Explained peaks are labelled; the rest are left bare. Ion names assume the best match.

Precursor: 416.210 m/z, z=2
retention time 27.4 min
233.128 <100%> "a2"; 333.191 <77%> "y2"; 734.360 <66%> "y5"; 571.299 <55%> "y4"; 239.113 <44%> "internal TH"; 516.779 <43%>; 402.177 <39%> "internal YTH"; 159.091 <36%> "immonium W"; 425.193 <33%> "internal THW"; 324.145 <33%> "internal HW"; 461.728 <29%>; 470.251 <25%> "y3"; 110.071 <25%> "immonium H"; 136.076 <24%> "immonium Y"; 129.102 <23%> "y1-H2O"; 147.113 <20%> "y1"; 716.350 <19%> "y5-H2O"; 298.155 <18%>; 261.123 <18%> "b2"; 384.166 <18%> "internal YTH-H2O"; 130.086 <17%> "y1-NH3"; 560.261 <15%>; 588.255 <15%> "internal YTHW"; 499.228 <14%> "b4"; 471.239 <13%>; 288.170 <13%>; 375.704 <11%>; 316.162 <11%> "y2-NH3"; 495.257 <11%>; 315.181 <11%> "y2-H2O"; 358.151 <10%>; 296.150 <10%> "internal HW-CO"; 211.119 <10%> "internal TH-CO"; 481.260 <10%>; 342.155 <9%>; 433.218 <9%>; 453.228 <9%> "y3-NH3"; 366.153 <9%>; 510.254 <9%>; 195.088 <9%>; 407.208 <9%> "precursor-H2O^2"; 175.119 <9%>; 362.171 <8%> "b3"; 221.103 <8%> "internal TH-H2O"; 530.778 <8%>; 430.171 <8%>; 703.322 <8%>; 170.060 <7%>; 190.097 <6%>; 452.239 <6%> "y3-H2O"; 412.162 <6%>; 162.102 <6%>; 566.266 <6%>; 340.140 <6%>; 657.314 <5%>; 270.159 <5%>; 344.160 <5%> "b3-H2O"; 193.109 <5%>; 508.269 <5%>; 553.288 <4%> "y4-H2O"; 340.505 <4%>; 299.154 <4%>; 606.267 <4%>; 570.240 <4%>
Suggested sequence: PYTHWK 99%
Chemical formula: C41H54N10O9
Intensity explained: 71%

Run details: Material from Homo sapiens was analysed. The data were collected using HCD fragmentation.